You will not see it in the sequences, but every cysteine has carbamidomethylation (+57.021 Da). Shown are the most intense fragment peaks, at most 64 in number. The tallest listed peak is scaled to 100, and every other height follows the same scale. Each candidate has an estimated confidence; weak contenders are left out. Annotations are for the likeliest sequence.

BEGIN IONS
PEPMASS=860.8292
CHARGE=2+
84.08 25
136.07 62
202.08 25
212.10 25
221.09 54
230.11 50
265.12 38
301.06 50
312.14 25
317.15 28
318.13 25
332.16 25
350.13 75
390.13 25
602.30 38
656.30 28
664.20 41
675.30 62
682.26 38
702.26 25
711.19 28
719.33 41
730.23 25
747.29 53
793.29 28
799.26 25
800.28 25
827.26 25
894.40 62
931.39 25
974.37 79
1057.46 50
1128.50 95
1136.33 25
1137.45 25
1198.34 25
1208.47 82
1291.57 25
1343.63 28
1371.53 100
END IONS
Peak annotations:
m/z 221.09: b2+
m/z 350.13: b3+
m/z 664.20: b5+
m/z 827.26: b6+
m/z 894.40: y6+
m/z 1057.46: y7+
m/z 1128.50: y8+
m/z 1371.53: y9+
First choice: YGEY[+79.9663]AYYEYEYK (80%)
Measured neutral mass: 1719.644 Da

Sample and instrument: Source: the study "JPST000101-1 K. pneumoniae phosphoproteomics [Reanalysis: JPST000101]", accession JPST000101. Sample origin: Klebsiella pneumoniae. Phosphoproteomics of bacteria using a phosphopeptide enrichment protocol designed to identify over 1000 phosphopeptides from a single bacterial sample, used to define serine/threonine phosphorylation motifs. Sample conditions: extract: phosphopeptide enrichment. Peptides were produced with trypsin as the protease. Acquisition was done on TripleTOF 5600.